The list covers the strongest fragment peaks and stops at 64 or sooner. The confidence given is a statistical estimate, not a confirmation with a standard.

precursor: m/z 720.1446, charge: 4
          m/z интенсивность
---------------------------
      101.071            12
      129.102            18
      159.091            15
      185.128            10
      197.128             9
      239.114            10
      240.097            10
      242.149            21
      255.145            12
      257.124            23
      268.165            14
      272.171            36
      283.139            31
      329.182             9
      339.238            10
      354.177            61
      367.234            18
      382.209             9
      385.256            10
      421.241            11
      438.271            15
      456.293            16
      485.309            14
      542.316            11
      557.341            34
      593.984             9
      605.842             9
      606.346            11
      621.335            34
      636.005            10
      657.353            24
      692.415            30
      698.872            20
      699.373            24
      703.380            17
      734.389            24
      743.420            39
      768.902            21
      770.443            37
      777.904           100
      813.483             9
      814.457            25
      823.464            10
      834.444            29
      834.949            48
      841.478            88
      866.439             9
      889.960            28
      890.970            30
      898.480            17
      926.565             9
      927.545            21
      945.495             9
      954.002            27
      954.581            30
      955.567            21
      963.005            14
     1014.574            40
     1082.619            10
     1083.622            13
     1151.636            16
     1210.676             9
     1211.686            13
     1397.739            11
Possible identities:
1. KVSGLDGIAIQQISAGTSHSLAWTALPR, probability 0.99
Elemental formula: C127H209N37O39
Calculated monoisotopic mass: 2876.5508 Da
Error: -0.5 ppm
Explained intensity: 69%
Bonds covered: 18 of 27
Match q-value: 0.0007
Protein's organism: Homo sapiens
Matched peaks:
272.17: y2 +PR
385.26: y3 +L
456.29: y4 +A
557.34: y5 +T
743.42: y6 +W
814.46: y7 +A
927.55: y8 +L
1014.57: y9 +S
1151.64: y10 +H
698.87: y13++ +GTS
734.39: y14++ +A
777.90: y15++ +S
834.44: y16++ +I
898.48: y17++ +Q
703.38: y20+++ +AIQ
485.31: b5
657.35: b7 +DG
329.18: b7++
770.44: b8 +I
841.48: b9 +A
421.24: b9++
1082.62: b11 +IQ
1210.68: b12 +Q
605.84: b12++
255.15: y2-NH3
768.90: y15-H2O++
889.96: y17-NH3++
954.00: y18-NH3++
823.46: b9-H2O
813.48: a9
185.13: int(IA)
242.15: int(IQ)
257.12: int(QQ)
101.07: immonium Q
159.09: immonium W
606.35: b12++ M+1
699.37: y13++ M+1
834.95: y16++ M+1
1083.62: b11 M+1
1211.69: b12 M+1

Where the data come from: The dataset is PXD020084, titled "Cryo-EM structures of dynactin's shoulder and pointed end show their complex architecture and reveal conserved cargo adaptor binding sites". The sample material stems from Homo sapiens. Sample conditions: run type: fraction series; material: purified dynactin complex from brain; treatment: BS3 crosslinking; dose: 1.5 mM BS3; time: 2 hours crosslinking at 4 °C; extract: peptide size exclusion crosslink enrichment; fraction: SEC fraction 9. enzyme=trypsin. The measurements were made on Orbitrap Fusion Lumos.